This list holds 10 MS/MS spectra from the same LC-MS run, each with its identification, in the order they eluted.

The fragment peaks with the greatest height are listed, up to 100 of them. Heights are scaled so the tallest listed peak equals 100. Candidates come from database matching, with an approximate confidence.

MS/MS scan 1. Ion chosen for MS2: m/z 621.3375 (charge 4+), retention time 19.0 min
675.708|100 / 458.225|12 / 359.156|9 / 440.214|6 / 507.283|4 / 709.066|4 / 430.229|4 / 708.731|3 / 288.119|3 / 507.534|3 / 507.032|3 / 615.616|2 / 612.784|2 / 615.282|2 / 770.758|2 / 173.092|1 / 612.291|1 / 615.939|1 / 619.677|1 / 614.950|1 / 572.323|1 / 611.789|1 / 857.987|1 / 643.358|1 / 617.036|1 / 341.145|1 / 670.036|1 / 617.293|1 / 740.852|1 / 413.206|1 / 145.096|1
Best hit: TADAVPAAAPEQAPRPAPQSRKPR [90%]
Modifications: none; Precursor error: +0.3 ppm
Explained peaks: y15^3 572.323, y17^3 619.677, y18^3 643.358, y19^3 675.708, y20^3 708.731, y22^3 770.758, b2 173.092, b3 288.119, b4 359.156, b5 458.225, b4-H2O 341.145, b5-H2O 440.214, a2 145.096, a5 430.229, y20^3+i 709.066

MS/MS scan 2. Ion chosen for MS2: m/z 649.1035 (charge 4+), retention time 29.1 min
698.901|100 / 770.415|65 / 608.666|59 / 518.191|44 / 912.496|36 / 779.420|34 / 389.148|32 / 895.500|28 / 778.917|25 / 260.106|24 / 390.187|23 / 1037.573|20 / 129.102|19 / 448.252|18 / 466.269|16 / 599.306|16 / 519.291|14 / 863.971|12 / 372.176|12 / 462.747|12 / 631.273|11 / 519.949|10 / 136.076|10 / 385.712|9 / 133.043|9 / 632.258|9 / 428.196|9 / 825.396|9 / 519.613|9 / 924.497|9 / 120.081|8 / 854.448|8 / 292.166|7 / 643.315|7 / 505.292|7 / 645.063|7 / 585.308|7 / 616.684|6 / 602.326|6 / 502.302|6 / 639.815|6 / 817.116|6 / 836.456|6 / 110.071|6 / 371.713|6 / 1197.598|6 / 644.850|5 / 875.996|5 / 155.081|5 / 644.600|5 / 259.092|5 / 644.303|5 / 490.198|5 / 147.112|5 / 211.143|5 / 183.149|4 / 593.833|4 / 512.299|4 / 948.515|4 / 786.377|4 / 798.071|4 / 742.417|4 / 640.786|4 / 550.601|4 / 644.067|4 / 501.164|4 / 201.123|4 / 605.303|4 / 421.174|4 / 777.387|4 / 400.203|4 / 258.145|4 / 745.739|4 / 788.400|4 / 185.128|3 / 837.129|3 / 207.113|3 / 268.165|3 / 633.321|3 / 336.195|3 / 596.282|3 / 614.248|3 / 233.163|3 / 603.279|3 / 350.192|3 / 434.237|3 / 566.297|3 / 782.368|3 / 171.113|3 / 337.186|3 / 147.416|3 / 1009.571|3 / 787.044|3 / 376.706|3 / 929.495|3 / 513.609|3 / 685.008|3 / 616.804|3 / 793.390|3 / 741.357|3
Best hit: SGLTRSPAPGLC(+57.02)PIYKPPETRPAK [99%]
Modifications: carbamidomethylation on C12; Precursor error: +0.1 ppm
Explained peaks: y1 147.112, y8 895.500, y8^2 448.252, y9^2 512.299, y10^2 593.833, y12^2 698.901, y12^3 466.269, y13^2 778.917, y13^3 519.613, y15^2 863.971, y16^2 912.496, y16^3 608.666, y20^3 745.739, y21^3 779.420, y22^3 817.116, b3 258.145, b6 602.326, b7^2 350.192, b8 770.415, b8^2 385.712, b9^2 434.237, b10 924.497, b10^2 462.747, b11 1037.573, b11^2 519.291, b12 1197.598, b12^2 599.306, y1-H2O 129.102, y2-NH3 201.123, b8-H2O^2 376.706, b15-NH3^2 777.387, a8 742.417, precursor-H2O^4 644.600, precursor-NH3^4 644.850, internal-PG 155.081, internal-GL 171.113, internal-PI-CO 183.149, internal-PI 211.143, internal-PGL 268.165, internal-YK 292.166, internal-PGLC(+57.02) 428.196, internal-PIYK 502.302, internal-PAPGLC(+57.02) 596.282, imm C(cam) 133.043, imm Y 136.076, y13^3+i 519.949

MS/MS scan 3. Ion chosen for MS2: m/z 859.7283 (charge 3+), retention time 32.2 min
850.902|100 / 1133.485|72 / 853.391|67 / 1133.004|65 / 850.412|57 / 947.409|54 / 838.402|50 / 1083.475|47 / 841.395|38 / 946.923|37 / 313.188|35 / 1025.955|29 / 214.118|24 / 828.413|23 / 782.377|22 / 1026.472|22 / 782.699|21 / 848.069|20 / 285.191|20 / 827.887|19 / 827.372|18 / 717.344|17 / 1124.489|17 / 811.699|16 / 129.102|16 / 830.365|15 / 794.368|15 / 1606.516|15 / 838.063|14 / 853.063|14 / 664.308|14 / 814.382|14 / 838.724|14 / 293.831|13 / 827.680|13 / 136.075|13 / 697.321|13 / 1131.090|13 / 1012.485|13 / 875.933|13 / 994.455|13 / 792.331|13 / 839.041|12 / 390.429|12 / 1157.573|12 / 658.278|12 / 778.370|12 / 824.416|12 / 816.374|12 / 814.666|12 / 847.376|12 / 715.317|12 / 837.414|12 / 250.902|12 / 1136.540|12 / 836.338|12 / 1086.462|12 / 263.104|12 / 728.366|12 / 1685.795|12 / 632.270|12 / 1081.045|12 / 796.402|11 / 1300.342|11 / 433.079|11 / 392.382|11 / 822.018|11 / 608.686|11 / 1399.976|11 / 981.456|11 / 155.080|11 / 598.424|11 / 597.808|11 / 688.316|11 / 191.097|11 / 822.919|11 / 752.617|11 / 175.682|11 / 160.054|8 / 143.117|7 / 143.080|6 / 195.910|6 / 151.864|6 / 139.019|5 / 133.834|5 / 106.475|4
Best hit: AAAVVDGTPC(+57.02)RPDTVDIC(+57.02)VSGEC(+57.02)K [90%]
Modifications: carbamidomethylation on C10, carbamidomethylation on C18 and carbamidomethylation on C23; Precursor error: -1.5 ppm
Explained peaks: y16^2 946.923, y18^2 1025.955, y19^2 1083.475, y20^2 1133.004, b2 143.080, b3 214.118, b4 313.188, y1-H2O 129.102, y20-NH3^2 1124.489, b14-H2O^2 697.321, a4 285.191

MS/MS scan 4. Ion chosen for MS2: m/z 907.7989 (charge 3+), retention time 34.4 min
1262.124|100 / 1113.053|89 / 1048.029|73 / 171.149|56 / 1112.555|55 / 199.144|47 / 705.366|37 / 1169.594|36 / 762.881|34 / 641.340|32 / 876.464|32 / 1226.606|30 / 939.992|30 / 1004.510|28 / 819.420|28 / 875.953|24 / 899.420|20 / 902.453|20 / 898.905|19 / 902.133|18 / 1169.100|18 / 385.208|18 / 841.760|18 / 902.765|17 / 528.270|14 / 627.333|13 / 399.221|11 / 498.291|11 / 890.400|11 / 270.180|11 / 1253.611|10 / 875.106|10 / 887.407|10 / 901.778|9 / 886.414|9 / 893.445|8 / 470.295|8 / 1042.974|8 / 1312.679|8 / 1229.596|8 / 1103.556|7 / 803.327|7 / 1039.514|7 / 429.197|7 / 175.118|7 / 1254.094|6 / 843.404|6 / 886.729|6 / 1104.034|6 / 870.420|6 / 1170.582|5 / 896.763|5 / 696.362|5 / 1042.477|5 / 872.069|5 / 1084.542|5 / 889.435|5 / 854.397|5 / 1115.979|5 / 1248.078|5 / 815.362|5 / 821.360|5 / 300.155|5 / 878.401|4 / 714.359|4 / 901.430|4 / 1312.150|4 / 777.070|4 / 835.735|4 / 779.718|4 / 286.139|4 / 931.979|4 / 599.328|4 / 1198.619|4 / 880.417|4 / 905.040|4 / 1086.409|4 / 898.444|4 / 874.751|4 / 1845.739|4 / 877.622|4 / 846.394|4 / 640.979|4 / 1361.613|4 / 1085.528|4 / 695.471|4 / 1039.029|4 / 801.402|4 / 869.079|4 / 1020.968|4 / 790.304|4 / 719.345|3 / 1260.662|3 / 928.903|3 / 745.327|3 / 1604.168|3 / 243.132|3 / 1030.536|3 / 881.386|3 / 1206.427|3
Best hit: VVADLESEQLLDQPESRNVSTVHR [99%]
Modifications: none; Precursor error: +0.7 ppm
Explained peaks: y1 175.118, y5 599.328, y11^2 641.340, y12^2 705.366, y13^2 762.881, y14^2 819.420, y15^2 875.953, y16^2 939.992, y17^2 1004.510, y18^2 1048.029, y19^2 1112.555, y20^2 1169.100, y21^2 1226.606, y22^2 1262.124, b2 199.144, b3 270.180, b4 385.208, b5 498.291, b6 627.333, b7 714.359, b8 843.404, b10 1084.542, b12 1312.679, y18-H2O^2 1039.029, y18-NH3^2 1039.514, y19-H2O^2 1103.556, y19-NH3^2 1104.034, y22-NH3^2 1253.611, b7-H2O 696.362, a2 171.149, a5 470.295, precursor-H2O^3 901.778, precursor-NH3^3 902.133, internal-LE 243.132, internal-VAD 286.139, internal-ADL 300.155, internal-VADL 399.221, internal-ADLE 429.197, y19^2+i 1113.053, y20^2+i 1169.594

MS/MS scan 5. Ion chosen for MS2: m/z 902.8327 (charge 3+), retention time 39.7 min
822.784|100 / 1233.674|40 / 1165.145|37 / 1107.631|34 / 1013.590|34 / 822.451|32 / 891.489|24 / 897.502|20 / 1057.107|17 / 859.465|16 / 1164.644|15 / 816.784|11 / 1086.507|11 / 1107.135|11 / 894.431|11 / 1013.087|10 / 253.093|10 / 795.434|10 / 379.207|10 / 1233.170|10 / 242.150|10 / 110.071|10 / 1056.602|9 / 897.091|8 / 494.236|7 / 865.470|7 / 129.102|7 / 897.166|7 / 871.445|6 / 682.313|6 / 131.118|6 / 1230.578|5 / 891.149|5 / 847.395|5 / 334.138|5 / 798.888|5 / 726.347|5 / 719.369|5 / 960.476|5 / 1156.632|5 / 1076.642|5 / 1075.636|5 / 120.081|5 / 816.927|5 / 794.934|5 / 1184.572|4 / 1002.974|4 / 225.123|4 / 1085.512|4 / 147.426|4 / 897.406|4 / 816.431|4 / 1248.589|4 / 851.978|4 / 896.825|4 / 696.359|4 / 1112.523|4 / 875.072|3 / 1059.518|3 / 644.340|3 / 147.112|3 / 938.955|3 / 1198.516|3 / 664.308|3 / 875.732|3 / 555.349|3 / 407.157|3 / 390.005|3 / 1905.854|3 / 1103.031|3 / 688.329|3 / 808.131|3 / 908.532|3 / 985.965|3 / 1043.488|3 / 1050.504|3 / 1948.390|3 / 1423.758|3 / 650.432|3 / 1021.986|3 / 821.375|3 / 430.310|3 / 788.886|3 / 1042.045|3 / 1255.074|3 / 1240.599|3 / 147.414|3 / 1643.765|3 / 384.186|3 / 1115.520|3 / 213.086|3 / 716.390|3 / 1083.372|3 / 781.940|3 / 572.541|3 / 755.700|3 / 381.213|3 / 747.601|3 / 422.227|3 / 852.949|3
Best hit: LQHDTSPLLLGRGQDAHLQLQLPR [90%]
Modifications: none; Precursor error: +1.4 ppm
Explained peaks: y9 1075.636, y14^2 794.934, y18^2 1013.087, y19^2 1056.602, y20^2 1107.135, y21^2 1164.644, y22^2 1233.170, y22^3 822.451, b2 242.150, b3 379.207, b4 494.236, b6 682.313, b15^2 816.431, b2-NH3 225.123, b6-H2O 664.308, precursor-H2O^3 896.825, imm H 110.071, b15^2+i 816.927, precursor-H2O^3+i 897.166, precursor-H2O^3+2i 897.502, y19^2+i 1057.107, y9+i 1076.642, y21^2+i 1165.145

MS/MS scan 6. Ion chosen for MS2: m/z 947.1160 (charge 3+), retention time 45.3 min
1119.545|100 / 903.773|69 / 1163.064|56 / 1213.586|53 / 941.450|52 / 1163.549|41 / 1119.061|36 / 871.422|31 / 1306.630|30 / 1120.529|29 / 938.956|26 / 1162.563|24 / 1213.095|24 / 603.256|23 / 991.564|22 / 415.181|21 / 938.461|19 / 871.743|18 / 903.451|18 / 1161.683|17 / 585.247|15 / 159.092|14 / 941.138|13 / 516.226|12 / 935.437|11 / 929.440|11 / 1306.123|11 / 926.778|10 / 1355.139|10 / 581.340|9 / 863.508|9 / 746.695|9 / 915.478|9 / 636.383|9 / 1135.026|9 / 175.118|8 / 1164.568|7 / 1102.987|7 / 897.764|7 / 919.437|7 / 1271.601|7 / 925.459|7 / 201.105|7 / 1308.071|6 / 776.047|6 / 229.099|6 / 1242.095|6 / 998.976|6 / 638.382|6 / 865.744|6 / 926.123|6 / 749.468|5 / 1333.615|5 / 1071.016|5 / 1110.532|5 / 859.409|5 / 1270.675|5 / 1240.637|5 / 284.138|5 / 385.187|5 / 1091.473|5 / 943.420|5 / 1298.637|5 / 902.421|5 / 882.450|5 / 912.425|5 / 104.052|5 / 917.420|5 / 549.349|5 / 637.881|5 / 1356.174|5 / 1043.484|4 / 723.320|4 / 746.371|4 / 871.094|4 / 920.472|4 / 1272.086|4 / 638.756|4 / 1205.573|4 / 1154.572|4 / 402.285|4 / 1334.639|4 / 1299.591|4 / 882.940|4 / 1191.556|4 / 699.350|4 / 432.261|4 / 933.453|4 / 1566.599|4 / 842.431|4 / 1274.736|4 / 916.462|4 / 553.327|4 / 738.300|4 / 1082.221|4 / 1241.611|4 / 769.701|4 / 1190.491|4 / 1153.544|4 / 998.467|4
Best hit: MPWTSPSC(+57.02)QNSC(+57.02)ELGIQNLSFKVR [99%]
Modifications: carbamidomethylation on C8 and carbamidomethylation on C12; Precursor error: +0.4 ppm
Explained peaks: y1 175.118, y3 402.285, y4 549.349, y5 636.383, y6 749.468, y7 863.508, y7^2 432.261, y8 991.564, y10 1161.683, y10^2 581.340, y11 1274.736, y11^2 637.881, y15^2 882.940, y19^2 1119.061, y20^2 1162.563, y21^2 1213.095, y22^2 1306.123, b2 229.099, b3 415.181, b4 516.226, b5 603.256, y16-NH3^2 938.461, y19-NH3^2 1110.532, y20-H2O^2 1153.544, b5-H2O 585.247, a2 201.105, precursor-NH3^3 941.450, internal-PWT 385.187, imm M 104.052, imm W 159.092, y11^2+i 638.382, y16-NH3^2+i 938.956, y20^2+i 1163.064, y21^2+i 1213.586, y22^2+i 1306.630

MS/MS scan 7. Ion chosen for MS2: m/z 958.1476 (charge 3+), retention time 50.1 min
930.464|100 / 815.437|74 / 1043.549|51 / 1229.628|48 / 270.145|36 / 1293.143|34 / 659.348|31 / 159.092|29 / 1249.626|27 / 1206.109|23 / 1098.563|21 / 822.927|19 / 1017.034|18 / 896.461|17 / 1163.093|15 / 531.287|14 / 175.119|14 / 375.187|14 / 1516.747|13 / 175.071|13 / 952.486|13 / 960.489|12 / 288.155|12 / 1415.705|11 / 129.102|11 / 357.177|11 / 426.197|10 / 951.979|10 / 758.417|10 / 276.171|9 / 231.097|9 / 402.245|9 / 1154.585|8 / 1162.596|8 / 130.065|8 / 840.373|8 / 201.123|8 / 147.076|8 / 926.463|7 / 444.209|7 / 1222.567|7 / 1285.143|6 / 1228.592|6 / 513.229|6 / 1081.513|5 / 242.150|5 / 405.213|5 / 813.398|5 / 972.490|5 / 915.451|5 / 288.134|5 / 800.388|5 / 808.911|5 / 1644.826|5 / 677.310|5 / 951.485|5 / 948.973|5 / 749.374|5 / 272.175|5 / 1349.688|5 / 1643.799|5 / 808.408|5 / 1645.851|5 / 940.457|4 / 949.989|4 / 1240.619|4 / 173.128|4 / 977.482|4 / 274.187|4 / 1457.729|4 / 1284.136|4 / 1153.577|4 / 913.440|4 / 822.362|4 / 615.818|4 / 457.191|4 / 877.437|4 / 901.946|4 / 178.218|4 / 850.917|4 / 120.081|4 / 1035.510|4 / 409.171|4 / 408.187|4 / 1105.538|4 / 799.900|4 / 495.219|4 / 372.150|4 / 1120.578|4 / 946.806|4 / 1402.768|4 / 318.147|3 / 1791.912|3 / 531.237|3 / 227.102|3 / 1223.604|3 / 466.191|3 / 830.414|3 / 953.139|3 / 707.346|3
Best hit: SSLSSSQYLQFKTWWIDGVQEQVR [99%]
Modifications: none; Precursor error: +0.6 ppm
Explained peaks: y1 175.119, y2 274.187, y3 402.245, y4 531.287, y5 659.348, y6 758.417, y7 815.437, y8 930.464, y9 1043.549, y10 1229.628, y11 1415.705, y12 1516.747, y13^2 822.927, y14 1791.912, y14^2 896.461, y15^2 960.489, y16^2 1017.034, y17^2 1098.563, y18^2 1162.596, y19^2 1206.109, y20^2 1249.626, y21^2 1293.143, y22^2 1349.688, b2 175.071, b3 288.155, b4 375.187, b7 677.310, b8 840.373, b10 1081.513, b11 1228.592, b13 1457.729, b14 1643.799, b15^2 915.451, y8-NH3 913.440, y15-H2O^2 951.485, y15-NH3^2 951.979, y20-H2O^2 1240.619, y21-H2O^2 1284.136, b3-H2O 270.145, b4-H2O 357.177, b5-H2O 444.209, b6-H2O 531.237, b8-H2O 822.362, b14-H2O^2 813.398, a2 147.076, internal-SL-CO 173.128, internal-SL 201.123, internal-LQ 242.150, internal-FK 276.171, internal-TW 288.134, internal-QYL 405.213, internal-SSQY 466.191, imm F 120.081, imm W 159.092, y15-NH3^2+i 952.486, y18^2+i 1163.093

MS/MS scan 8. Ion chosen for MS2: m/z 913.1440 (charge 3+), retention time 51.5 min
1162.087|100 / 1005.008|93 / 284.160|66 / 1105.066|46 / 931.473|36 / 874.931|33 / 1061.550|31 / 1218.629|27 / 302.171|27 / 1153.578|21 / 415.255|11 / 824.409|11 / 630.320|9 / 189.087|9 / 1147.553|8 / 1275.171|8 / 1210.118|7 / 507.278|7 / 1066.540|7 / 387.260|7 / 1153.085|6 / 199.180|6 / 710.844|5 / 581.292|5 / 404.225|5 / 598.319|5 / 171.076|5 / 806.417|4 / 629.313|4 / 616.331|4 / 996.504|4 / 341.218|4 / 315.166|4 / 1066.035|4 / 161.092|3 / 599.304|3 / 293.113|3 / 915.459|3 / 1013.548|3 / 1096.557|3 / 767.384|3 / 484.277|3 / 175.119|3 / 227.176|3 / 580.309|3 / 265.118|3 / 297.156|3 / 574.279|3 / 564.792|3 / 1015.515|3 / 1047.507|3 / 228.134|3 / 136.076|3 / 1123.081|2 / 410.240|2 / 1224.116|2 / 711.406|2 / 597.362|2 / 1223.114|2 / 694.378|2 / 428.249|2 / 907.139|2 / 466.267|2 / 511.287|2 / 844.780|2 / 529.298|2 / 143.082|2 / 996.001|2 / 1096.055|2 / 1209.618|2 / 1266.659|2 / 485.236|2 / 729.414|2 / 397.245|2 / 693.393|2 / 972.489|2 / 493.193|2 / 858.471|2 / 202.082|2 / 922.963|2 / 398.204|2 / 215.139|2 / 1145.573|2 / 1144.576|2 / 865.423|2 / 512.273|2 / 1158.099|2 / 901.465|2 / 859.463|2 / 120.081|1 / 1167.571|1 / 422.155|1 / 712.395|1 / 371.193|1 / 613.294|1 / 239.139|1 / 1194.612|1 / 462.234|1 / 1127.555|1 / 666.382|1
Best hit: STLINSLFLTNLYEDRQVPEASAR [99%]
Modifications: none; Precursor error: +0.7 ppm
Explained peaks: y1 175.119, y4 404.225, y6 630.320, y9 1013.548, y9^2 507.278, y10^2 564.792, y11^2 629.313, y12^2 710.844, y13^2 767.384, y14^2 824.409, y15^2 874.931, y16^2 931.473, y18^2 1061.550, y19^2 1105.066, y20^2 1162.087, y21^2 1218.629, y22^2 1275.171, b2 189.087, b3 302.171, b4 415.255, b5 529.298, b6 616.331, b7 729.414, y6-NH3 613.294, y16-NH3^2 922.963, y19-H2O^2 1096.055, y19-NH3^2 1096.557, y20-H2O^2 1153.085, y20-NH3^2 1153.578, y21-H2O^2 1209.618, y21-NH3^2 1210.118, y22-NH3^2 1266.659, b2-H2O 171.076, b3-H2O 284.160, b4-H2O 397.245, b5-H2O 511.287, b5-NH3 512.273, b6-H2O 598.319, b6-NH3 599.304, b7-H2O 711.406, b8-H2O 858.471, b8-NH3 859.463, b21-NH3^2 1194.612, a2 161.092, a4 387.260, precursor-H2O^3 907.139, internal-LI-CO 199.180, internal-NS 202.082, internal-TL 215.139, internal-LI 227.176, internal-IN 228.134, internal-YE-CO 265.118, internal-YE 293.113, internal-INS-H2O 297.156, internal-INS 315.166, internal-LIN 341.218, internal-LINS 428.249, internal-NSLF 462.234, imm F 120.081, imm Y 136.076

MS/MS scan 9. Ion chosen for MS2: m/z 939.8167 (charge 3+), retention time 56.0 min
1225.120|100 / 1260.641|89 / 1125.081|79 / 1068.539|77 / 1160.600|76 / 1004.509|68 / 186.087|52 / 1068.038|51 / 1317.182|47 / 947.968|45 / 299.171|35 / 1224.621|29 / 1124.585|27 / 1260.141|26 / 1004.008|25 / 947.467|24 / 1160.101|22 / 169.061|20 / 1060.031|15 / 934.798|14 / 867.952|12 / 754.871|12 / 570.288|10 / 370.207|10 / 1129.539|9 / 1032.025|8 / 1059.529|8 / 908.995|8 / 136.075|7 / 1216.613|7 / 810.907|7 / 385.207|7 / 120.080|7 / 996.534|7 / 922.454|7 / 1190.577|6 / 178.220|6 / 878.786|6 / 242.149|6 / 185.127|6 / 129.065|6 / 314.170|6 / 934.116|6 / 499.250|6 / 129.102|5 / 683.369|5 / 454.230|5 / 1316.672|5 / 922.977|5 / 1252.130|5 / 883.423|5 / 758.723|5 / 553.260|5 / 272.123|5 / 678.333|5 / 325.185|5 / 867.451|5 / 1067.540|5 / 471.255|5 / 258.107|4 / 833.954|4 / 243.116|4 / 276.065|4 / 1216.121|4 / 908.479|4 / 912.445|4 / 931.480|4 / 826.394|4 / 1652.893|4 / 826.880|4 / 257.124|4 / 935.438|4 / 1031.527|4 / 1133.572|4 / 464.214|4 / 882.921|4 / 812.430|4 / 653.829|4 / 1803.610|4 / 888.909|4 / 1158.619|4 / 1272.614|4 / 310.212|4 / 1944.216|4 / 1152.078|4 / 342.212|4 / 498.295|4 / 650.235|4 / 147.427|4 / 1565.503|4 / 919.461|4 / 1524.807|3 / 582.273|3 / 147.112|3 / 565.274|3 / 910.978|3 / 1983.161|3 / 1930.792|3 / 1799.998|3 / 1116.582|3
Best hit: GQLAEALQLC(+57.02)LLNSELTREWYGPR [99%]
Modifications: carbamidomethylation on C10; Precursor error: +0.1 ppm
Explained peaks: y5 678.333, y10^2 653.829, y13^2 810.907, y14^2 867.451, y15^2 947.467, y16^2 1004.008, y17^2 1068.038, y18^2 1124.585, y19^2 1160.101, y20^2 1224.621, y21^2 1260.141, y22^2 1316.672, b2 186.087, b3 299.171, b4 370.207, b5 499.250, b6 570.288, b7 683.369, y17-NH3^2 1059.529, b2-NH3 169.061, b6-NH3 553.260, a4 342.212, a5 471.255, internal-AEA 272.123, internal-LAE 314.170, internal-LAEA 385.207, imm Y 136.075, y15^2+i 947.968, y17-NH3^2+i 1060.031, y17^2+i 1068.539

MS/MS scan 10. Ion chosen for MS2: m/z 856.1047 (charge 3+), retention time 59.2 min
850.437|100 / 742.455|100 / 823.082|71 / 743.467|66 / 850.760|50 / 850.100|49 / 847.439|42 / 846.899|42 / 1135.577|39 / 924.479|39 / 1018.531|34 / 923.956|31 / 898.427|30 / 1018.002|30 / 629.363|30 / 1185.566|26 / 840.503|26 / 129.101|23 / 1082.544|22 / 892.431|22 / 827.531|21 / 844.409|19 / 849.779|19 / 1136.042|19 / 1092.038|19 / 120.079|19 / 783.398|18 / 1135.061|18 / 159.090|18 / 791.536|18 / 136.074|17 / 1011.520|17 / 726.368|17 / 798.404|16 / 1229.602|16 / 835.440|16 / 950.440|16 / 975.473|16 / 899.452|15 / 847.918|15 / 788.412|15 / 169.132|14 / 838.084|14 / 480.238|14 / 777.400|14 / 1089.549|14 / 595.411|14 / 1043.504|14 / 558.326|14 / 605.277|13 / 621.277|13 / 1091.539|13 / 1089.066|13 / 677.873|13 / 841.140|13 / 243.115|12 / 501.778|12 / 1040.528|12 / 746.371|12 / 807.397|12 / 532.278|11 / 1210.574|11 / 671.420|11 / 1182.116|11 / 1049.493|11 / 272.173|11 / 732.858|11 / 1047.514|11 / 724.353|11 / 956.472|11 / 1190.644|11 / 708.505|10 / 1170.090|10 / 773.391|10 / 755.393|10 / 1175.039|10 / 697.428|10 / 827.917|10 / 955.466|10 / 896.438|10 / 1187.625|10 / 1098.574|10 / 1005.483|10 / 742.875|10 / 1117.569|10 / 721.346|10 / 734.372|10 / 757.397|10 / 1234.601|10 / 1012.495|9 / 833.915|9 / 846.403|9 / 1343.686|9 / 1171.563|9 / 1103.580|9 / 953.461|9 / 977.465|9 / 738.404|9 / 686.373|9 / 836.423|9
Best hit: VPTSFSTPYSAAKFALDGFFGSLR [90%]
Modifications: none; Precursor error: +0.7 ppm
Explained peaks: y7 783.398, y8 898.427, y9 1011.520, y10 1082.544, y11 1229.602, y17^2 923.956, y19^2 1018.002, y20^2 1091.539, y21^2 1135.061, y22^2 1185.566, b5 532.278, b14^2 742.875, b17^2 892.431, b10-H2O 1049.493, b14-NH3^2 734.372, a2 169.132, precursor-H2O^3 850.100, precursor-NH3^3 850.437, internal-PTSFST 621.277, imm F 120.079, imm Y 136.074, y20^2+i 1092.038

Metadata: Experimental condition: run type: standard. The fragments were produced by HCD. Origin: chemical peptide synthesis.